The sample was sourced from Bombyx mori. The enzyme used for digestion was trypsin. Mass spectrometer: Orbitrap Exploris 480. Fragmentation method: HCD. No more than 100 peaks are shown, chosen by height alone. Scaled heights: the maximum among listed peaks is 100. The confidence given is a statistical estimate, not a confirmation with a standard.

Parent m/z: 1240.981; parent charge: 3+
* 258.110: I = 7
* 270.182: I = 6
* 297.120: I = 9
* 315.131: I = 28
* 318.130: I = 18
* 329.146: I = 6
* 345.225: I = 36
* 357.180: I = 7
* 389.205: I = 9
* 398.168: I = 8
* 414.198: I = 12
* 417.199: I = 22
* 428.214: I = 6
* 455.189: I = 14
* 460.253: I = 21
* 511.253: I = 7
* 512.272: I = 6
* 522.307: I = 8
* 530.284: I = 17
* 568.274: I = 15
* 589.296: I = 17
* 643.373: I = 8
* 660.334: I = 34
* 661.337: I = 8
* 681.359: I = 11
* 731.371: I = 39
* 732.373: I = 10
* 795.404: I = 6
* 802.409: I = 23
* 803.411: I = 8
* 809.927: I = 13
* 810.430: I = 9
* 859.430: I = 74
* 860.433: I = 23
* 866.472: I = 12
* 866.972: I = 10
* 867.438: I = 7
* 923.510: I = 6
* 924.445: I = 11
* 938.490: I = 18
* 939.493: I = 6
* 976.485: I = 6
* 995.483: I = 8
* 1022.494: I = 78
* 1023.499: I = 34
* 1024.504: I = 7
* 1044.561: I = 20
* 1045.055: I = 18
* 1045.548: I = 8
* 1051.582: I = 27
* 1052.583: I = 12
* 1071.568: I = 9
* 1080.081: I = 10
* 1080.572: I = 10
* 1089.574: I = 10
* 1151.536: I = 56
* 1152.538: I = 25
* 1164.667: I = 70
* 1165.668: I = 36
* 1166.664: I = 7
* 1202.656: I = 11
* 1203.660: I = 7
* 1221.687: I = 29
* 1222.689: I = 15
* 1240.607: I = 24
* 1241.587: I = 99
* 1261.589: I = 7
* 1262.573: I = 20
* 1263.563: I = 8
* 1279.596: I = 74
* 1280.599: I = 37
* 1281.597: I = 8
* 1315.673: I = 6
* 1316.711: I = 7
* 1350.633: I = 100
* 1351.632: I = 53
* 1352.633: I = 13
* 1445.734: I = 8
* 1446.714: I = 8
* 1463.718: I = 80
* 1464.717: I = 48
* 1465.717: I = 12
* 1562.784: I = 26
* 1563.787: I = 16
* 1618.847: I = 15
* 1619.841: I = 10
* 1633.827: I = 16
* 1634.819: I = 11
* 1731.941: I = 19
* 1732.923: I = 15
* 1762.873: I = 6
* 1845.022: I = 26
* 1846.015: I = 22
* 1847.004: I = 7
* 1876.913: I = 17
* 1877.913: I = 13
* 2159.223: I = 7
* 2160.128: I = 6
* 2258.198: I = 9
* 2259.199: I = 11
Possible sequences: {"TTDVILGTHIIGPGGGELINEAVLAQEYGAAAEDVAR": 0.99}
Modified residues: none
Chemical formula: C162H262N44O56
Calculated monoisotopic mass: 3719.9006 Da
Bond coverage: 26 of 36
From protein: Dihydrolipoyl dehydrogenase (692608, Q8MUB0)
Location: 433-469
Measured neutral mass: 3719.921 Da
Assignments: y3 +VAR at 345.225; y4 +D at 460.253; y5 +E at 589.296; y6 +A at 660.334; y7 +A at 731.371; y8 +A at 802.409; y9 +G at 859.430; y10 +Y at 1022.494; y11 +E at 1151.536; y12 +Q at 1279.596; y13 +A at 1350.633; y14 +L at 1463.718; y15 +V at 1562.784; y16 +A at 1633.827; y17 +E at 1762.873; y18 +N at 1876.913; b3 +TTD at 318.130; b4 +V at 417.199; b5 +I at 530.284; b6 +L at 643.373; b9 +GTH at 938.490; b10 +I at 1051.582; b11 +I at 1164.667; b12 +G at 1221.687; b17 at 1618.847; b17(2+) at 809.927; b18 +L at 1731.941; b18(2+) at 866.472; b19 +I at 1845.022; b21(2+) +NE at 1044.561; b22(2+) +A at 1080.081; b23 +V at 2258.198; y7-H2O(2+) at 357.180; y12-H2O at 1261.589; y12-NH3 at 1262.573; b5-H2O at 512.272; b22-NH3(2+) at 1071.568; a4 at 389.205; internal-QE at 258.110; internal-NEA-H2O at 297.120; internal-NEA at 315.131; internal-AQE at 329.146; internal-PGGGE at 398.168; internal-NEAV at 414.198; internal-INEA at 428.214; internal-PGGGEL at 511.253; y6 M+1 at 661.337; y7 M+1 at 732.373; y8 M+1 at 803.411; b17(2+) M+1 at 810.430; y9 M+1 at 860.433; b18(2+) M+1 at 866.972; b9 M+1 at 939.493; y10 M+1 at 1023.499; y10 M+2 at 1024.504; b21(2+) M+1 at 1045.055; b21(2+) M+2 at 1045.548; b10 M+1 at 1052.583; y11 M+1 at 1152.538; b11 M+1 at 1165.668; b11 M+2 at 1166.664; b12 M+1 at 1222.689; y12 M+1 at 1280.599; y12 M+2 at 1281.597; y13 M+1 at 1351.632; y13 M+2 at 1352.633; y14 M+1 at 1464.717; y14 M+2 at 1465.717; y15 M+1 at 1563.787; b17 M+1 at 1619.841; y16 M+1 at 1634.819; b19 M+1 at 1846.015; b19 M+2 at 1847.004; y18 M+1 at 1877.913; b23 M+1 at 2259.199